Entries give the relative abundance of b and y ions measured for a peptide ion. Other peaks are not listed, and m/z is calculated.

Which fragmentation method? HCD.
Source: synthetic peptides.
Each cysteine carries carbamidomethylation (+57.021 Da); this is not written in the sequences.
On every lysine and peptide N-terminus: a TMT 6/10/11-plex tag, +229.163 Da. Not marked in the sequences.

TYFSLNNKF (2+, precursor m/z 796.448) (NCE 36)
166.086 [6] y1
331.218 [100] b1
476.277 [10] y6²⁺
494.281 [93] b2
523.344 [40] y2
637.387 [50] y3
641.350 [76] b3
713.908 [18] b8²⁺
728.382 [95] b4
751.430 [80] y4
841.466 [43] b5
864.514 [37] y5
951.546 [85] y6
955.509 [49] b6
1069.552 [51] b7
1098.615 [53] y7
1261.678 [44] y8

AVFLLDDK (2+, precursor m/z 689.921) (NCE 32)
301.207 [52] b1
376.276 [100] y1
400.276 [56] b2
491.303 [69] y2
547.344 [41] b3
606.330 [28] y3
660.428 [40] b4
719.414 [39] y4
773.512 [25] b5
832.498 [31] y5
888.539 [51] b6
979.566 [51] y6
1003.566 [41] b7
1078.635 [28] y7

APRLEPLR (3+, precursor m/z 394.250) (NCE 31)
175.119 [74] y1
193.132 [9] y3²⁺
277.684 [35] b3²⁺
288.203 [4] y2
301.207 [39] b1
334.226 [7] b4²⁺
385.256 [100] y3
398.260 [2] b2
398.748 [82] b5²⁺
440.772 [16] y7²⁺
447.274 [34] b6²⁺
503.816 [41] b7²⁺
514.298 [32] y4
627.382 [25] y5
796.488 [1] b5

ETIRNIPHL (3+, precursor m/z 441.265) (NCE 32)
132.102 [5] y1
269.161 [7] y2
359.213 [2] b1
365.226 [5] b4²⁺
366.214 [5] y3
422.248 [51] b5²⁺
460.260 [5] b2
478.790 [100] b6²⁺
479.298 [36] y4
527.316 [29] b7²⁺
573.345 [2] b3
595.846 [19] b8²⁺

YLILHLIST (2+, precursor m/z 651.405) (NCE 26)
207.098 [2] y2
433.266 [1] y4
435.276 [81] b5²⁺
491.818 [100] b6²⁺
548.360 [52] b7²⁺
570.325 [3] y5
591.876 [26] b8²⁺
619.402 [5] b3
732.486 [22] b4
869.545 [9] b5
982.629 [3] b6

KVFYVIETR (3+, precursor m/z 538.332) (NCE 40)
175.119 [45] y1
276.167 [100] y2
294.218 [28] b1²⁺
343.752 [23] b2²⁺
405.209 [5] y3
417.286 [51] b3²⁺
498.818 [70] b4²⁺
518.293 [9] y4
548.352 [51] b5²⁺
587.428 [6] b1
604.894 [15] b6²⁺
617.362 [10] y5
669.415 [10] b7²⁺
686.497 [3] b2
719.939 [3] b8²⁺
780.425 [13] y6
833.565 [4] b3
927.493 [12] y7
996.628 [6] b4
1026.562 [9] y8
1095.697 [4] b5